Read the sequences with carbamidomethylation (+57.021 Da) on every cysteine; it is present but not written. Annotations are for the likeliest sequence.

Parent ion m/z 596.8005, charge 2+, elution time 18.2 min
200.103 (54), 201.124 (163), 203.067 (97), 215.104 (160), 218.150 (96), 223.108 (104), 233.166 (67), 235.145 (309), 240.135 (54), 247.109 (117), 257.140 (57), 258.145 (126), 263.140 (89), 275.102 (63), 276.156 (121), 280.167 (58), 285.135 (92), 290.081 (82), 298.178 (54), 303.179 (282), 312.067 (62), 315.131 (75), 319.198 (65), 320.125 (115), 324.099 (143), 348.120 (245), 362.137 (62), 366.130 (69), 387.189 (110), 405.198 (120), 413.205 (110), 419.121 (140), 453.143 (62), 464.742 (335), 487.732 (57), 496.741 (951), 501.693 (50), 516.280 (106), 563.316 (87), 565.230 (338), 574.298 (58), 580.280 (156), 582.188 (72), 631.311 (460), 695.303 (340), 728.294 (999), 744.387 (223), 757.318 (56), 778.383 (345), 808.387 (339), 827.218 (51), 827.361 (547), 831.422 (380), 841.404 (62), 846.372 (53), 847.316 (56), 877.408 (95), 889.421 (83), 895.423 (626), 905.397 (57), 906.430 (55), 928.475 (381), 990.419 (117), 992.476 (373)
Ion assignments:
y2 +AK 218.150
y3 +T 319.198
y5 +M(ox)N 580.280
y6 +D 695.303
y7 +I 808.387
y8 +S 895.423
y9 +P 992.476
y9²⁺ 496.741
b2 +SL 201.124
b3 +P 298.178
y5-CH4SO 516.280
y7-CH4SO 744.387
y8-CH4SO 831.422
y8-H2O 877.408
y9-CH4SO 928.475
y9-CH4SO²⁺ 464.742
y9-H2O²⁺ 487.732
b3-H2O 280.167
int PSID 413.205
Sequence: SLPSIDM(ox)NTAK
Estimated probability: 99%
PTMs: oxidation on M7
Calculated monoisotopic mass: 1191.5805 Da
Bonds covered: 7 of 10
Measured neutral mass: 1191.586 Da

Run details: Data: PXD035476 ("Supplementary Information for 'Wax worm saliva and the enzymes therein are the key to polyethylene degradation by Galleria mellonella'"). This one is from Galleria mellonella. The study asks whether wax worm (Galleria mellonella larva) saliva and its enzymes oxidize and depolymerize polyethylene. Saliva proteins were profiled by shotgun proteomics, and fractions from size exclusion and ion exchange chromatography were analysed to narrow down candidate oxidases. Sample details: material: saliva; time: larva; medium: beeswax. The digestion used trypsin. Run on Q Exactive HF.